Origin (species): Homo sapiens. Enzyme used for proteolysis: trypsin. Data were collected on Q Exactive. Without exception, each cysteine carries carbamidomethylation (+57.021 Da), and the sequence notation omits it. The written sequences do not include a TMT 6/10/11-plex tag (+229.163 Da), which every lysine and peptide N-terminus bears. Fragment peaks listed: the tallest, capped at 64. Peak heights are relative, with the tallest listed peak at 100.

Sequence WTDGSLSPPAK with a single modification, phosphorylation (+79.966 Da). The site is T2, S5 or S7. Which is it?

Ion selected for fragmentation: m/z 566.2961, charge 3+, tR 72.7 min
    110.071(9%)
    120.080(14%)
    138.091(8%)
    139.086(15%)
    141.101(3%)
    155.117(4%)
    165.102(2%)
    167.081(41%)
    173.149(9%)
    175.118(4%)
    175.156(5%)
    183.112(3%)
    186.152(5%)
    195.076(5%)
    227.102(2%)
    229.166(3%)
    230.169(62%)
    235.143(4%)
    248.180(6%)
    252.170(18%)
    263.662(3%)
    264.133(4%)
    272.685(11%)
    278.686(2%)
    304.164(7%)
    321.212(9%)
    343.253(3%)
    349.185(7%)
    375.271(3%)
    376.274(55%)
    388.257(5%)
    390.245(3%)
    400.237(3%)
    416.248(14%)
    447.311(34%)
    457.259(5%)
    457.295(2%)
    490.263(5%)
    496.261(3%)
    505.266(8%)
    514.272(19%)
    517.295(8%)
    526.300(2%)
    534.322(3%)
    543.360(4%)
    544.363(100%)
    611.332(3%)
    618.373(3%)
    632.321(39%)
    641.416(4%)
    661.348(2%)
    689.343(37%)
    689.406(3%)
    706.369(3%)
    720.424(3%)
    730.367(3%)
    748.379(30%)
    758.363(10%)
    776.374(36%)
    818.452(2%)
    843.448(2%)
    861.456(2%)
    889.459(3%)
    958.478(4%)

Agreement with b5 at 776.374 and b6 at 889.459 is found for S7 but not for S5. b2 at 517.295, b4 at 689.343 and b5 at 776.374 will fit S7 but will not fit T2. The answer is S7, corresponding to WTDGSLS(+79.97)PPAK.

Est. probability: 99%
What each peak is: 230.169 -> whole tag, 272.685 -> y3²⁺, 321.212 -> y4²⁺, 376.274 -> y1, 388.257 -> a1, 416.248 -> b1, 447.311 -> y2, 517.295 -> b2, 544.363 -> y3, 632.321 -> b3, 641.416 -> y4, 661.348 -> a4, 689.343 -> b4, 748.379 -> a5, 758.363 -> b5-H2O, 776.374 -> b5, 889.459 -> b6, 958.478 -> b7-H3PO4